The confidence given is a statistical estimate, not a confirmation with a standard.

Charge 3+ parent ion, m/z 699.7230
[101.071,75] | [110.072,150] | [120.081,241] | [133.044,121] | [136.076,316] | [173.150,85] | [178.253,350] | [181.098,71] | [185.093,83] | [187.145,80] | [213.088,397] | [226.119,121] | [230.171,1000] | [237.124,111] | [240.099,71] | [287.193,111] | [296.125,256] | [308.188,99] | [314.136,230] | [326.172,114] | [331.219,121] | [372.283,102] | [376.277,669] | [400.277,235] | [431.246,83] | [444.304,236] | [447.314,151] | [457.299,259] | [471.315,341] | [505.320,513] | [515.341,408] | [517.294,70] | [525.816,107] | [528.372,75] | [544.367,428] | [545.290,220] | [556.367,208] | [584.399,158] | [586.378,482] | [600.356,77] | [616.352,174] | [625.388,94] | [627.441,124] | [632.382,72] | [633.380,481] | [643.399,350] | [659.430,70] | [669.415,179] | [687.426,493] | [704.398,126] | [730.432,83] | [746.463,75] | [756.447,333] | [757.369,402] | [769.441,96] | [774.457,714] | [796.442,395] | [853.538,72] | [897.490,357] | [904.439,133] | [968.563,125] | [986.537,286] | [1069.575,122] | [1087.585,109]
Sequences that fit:
  (+229.16)-TLAATSPDTLTYQEK(+229.16)	almost certain, 99%
Mods: a TMT 6/10/11-plex tag on the N-terminus and a TMT 6/10/11-plex tag on K15
Chemical formula: C87[13C]8H155N19[15N]2O31
Monoisotopic mass: 2096.1407 Da
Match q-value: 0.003
Source protein: Putative cell wall binding repeat 2-containing protein (Dhaf_4506, B8FWK9)
Protein positions: 172-186
Measured neutral mass: 2096.147 Da
Cleavage: one end was not made by the enzyme
Residues the ladder does not order: P7-D8
Annotated peaks:
376.277	y1
505.320	y2
633.380	y3
796.442	y4
897.490	y5
331.219	b1
444.304	b2
515.341	b3
586.378	b4
687.426	b5
774.457	b6
986.537	b8
1087.585	b9
616.352	y3-NH3
308.188	y3-H2O(2+)
669.415	b5-H2O
756.447	b6-H2O
1069.575	b9-H2O
659.430	a5
746.463	a6
185.093	int SP
213.088	int PD
296.125	int PDT-H2O
314.136	int PDT
101.071	imm. Q
136.076	imm. Y
230.171	intact tag

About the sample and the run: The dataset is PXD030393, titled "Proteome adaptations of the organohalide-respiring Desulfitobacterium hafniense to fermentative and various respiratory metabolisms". Sample source (organism): Desulfitobacterium hafniense DCB-2. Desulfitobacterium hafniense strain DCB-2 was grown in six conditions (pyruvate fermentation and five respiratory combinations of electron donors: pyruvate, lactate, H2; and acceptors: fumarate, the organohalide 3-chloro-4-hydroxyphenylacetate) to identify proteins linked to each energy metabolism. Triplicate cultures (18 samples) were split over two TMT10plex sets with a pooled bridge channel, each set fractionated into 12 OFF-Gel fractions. Recorded for this sample: strain: DCB-2; material: cells; extract: OFF-Gel peptide fraction; fraction: 02. Protease: trypsin. Peptides were fragmented with HCD and the spectra were recorded on Orbitrap Fusion Lumos.